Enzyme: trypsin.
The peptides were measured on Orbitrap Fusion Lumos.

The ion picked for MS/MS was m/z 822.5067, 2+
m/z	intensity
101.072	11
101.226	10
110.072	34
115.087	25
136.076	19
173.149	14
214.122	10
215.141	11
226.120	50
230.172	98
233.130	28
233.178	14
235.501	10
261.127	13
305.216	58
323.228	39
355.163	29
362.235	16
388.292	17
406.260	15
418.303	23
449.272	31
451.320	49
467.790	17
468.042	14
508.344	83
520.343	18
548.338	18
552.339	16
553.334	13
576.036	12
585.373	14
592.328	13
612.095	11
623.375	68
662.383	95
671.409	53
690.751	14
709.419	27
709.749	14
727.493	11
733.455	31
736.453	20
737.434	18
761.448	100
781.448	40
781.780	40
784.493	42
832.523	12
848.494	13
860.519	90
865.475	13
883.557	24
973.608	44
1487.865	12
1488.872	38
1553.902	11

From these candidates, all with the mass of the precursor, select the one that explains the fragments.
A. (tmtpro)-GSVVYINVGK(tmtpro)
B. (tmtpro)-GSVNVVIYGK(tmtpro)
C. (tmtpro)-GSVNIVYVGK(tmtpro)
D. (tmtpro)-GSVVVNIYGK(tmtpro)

(tmtpro)-GSVNVVIYGK(tmtpro), option B. Compare the matched b and y ions: 5 for A, 12 for B, 6 for C and 9 for D.

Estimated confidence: secure
Peak assignments:
451.320 → y1
508.344 → y2
671.409 → y3
784.493 → y4
883.557 → y5
362.235 → b1
449.272 → b2
548.338 → b3
662.383 → b4
761.448 → b5
860.519 → b6
973.608 → b7
520.343 → a3
733.455 → a5
832.523 → a6
214.122 → internal VN
136.076 → immonium Y
305.216 → whole tag